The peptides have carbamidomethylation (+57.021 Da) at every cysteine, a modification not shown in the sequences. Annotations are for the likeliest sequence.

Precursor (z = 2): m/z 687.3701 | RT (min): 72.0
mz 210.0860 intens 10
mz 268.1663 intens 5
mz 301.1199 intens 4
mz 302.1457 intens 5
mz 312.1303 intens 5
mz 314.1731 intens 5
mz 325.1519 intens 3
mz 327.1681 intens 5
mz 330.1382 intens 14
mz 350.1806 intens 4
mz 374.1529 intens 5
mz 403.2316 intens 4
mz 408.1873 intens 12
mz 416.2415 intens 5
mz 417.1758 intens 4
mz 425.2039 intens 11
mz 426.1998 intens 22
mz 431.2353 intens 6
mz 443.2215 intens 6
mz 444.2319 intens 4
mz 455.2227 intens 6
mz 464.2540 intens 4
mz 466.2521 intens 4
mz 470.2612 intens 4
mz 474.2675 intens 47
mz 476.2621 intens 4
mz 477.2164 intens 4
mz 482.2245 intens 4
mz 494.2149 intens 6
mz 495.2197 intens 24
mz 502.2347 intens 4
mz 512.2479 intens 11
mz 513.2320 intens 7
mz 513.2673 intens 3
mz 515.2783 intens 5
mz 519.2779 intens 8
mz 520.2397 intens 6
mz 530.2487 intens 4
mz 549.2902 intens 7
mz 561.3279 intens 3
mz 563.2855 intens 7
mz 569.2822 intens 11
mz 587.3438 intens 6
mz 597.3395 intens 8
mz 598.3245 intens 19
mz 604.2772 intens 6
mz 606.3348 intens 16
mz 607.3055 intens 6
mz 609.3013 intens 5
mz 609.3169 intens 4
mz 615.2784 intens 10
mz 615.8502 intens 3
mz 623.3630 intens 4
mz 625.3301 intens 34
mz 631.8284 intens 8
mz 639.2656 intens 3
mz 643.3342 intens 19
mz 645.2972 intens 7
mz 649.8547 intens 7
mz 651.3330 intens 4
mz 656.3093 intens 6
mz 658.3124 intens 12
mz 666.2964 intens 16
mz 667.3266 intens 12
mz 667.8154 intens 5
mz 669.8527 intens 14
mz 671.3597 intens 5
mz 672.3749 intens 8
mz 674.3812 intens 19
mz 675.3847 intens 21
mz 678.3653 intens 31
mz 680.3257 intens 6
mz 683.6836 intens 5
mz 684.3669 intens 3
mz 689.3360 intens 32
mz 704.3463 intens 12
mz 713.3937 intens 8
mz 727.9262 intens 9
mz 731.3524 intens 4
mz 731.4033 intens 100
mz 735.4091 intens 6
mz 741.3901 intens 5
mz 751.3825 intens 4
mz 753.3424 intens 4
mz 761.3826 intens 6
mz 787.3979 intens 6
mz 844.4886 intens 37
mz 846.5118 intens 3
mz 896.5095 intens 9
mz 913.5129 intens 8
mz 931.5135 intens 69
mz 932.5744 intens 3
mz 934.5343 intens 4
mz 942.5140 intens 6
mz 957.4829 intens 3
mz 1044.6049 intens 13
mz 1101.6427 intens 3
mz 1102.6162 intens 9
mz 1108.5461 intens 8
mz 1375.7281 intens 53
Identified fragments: 474.2675 = y4; 587.3438 = y5; 674.3812 = y6; 731.4033 = y7; 844.4886 = y8; 931.5135 = y9; 1044.6049 = y10; 1101.6427 = y11; 330.1382 = b4; 443.2215 = b5; 530.2487 = b6; 643.3342 = b7; 787.3979 = b9; 713.3937 = y7-18; 913.5129 = y9-18; 606.3348 = y12-18^2; 649.8547 = y13-18^2; 312.1303 = b4-18; 426.1998 = b5-17; 512.2479 = b6-18; 513.2320 = b6-17; 625.3301 = b7-18; 302.1457 = a4; 678.3653 = precursor-18^2
Proposed peptide: GSQGLSIGSLPTTR
P(correct): 99%
PTMs: none | Elemental formula: C57H100N18O21 | Calculated mass: 1372.7310 Da | Bond coverage: 8 of 13

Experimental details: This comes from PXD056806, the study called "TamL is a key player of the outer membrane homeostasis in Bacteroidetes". This sample is of Flavobacterium johnsoniae origin. Sample conditions: medium: CYE medium. Digestion protease: trypsin. Mass spectrometer used: timsTOF Pro.